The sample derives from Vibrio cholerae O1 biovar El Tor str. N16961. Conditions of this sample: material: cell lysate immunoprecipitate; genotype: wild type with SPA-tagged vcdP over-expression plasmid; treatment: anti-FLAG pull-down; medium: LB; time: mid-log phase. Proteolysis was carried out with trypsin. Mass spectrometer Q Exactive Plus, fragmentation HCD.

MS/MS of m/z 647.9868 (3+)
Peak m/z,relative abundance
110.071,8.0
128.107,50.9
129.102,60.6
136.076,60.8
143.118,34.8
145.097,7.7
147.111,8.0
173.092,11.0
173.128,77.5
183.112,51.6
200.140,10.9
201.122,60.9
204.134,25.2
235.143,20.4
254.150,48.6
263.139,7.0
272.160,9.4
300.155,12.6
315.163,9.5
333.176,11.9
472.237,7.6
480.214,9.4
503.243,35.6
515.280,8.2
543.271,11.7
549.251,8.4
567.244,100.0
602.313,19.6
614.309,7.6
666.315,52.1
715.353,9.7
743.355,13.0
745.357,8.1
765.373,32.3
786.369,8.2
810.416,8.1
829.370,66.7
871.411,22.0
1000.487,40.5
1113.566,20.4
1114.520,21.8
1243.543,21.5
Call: VTAVEAKEDGIYVSM[Oxidation]EGK
Match probability: 0.99
Monoisotopic mass: 1940.9401 Da | Precursor error: -0.8 ppm | Cleavages seen: 14 of 17 | Protein match: Dihydrolipoyl dehydrogenase (lpd, Q9KPF6) | Organism: Vibrio cholerae | Neutral mass: 1940.939 Da | Stretches of unproven order: V1-T2, E5-K7
Annotated peaks: 129.102 = y1-18, 136.076 = Imm-Y, 145.097 = internal TA-28, 147.111 = y1, 173.092 = internal TA, 173.128 = a2, 183.112 = b2-18, 200.140 = internal AK, 201.122 = b2, 204.134 = y2, 235.143 = internal YV-28, 254.150 = b3-18, 263.139 = internal YV, 272.160 = b3, 300.155 = internal AVE, 315.163 = y3-18, 333.176 = y3, 472.237 = b9(2+), 480.214 = y4, 503.243 = y5-64, 549.251 = y10-17(2+), 567.244 = y5, 602.313 = y6-64, 666.315 = y6, 765.373 = y7-64, 786.369 = y14(2+), 829.370 = y7, 871.411 = y16(2+), 1000.487 = b10, 1113.566 = b11, 1114.520 = y10, 1243.543 = y11